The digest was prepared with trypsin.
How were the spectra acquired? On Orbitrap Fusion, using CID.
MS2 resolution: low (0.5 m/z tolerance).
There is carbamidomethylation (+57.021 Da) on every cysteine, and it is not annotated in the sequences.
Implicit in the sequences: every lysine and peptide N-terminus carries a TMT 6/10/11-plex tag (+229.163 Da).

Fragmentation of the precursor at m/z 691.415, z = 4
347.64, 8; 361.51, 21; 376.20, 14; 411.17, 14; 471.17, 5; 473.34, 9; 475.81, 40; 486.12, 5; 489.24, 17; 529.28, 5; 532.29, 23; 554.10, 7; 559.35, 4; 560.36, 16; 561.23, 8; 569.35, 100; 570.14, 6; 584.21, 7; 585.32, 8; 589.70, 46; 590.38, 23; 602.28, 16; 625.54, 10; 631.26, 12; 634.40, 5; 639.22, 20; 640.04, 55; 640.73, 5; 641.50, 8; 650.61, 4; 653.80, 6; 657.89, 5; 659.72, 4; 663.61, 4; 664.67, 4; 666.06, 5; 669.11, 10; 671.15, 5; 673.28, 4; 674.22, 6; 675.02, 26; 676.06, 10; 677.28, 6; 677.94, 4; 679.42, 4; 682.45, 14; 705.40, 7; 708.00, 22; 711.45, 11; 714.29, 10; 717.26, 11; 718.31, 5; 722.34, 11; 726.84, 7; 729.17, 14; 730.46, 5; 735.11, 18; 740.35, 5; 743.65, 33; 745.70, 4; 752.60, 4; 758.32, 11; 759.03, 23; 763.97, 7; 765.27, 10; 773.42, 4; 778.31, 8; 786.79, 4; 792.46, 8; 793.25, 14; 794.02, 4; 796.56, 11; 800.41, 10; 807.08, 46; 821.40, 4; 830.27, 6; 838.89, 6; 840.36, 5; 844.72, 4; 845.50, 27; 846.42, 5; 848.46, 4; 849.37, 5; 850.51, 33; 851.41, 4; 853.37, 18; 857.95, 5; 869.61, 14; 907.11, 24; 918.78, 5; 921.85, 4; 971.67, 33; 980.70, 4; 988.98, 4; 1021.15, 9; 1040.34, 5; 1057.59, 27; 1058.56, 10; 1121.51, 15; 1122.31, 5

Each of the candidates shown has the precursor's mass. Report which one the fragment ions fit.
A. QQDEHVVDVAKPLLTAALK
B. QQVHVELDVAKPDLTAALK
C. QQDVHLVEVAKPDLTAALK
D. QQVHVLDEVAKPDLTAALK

It is B, QQVHVELDVAKPDLTAALK. The b and y ions that match come to 20 for A, 34 for B, 25 for C and 31 for D.

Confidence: 99%
Marked peaks: 376.20 is y1 | 489.24 is y2 | 560.36 is y3 | 845.50 is y6 | 1057.59 is y8 | 708.00 is y9(2+) | 743.65 is y10(2+) | 793.25 is y11(2+) | 850.51 is y12(2+) | 907.11 is y13(2+) | 971.67 is y14(2+) | 1021.15 is y15(2+) | 585.32 is b3 | 722.34 is b4 | 821.40 is b5 | 411.17 is b5(2+) | 475.81 is b6(2+) | 532.29 is b7(2+) | 589.70 is b8(2+) | 639.22 is b9(2+) | 675.02 is b10(2+) | 853.37 is b11(2+) | 569.35 is b11(3+) | 561.23 is y3 13C | 846.42 is y6 13C | 1058.56 is y8 13C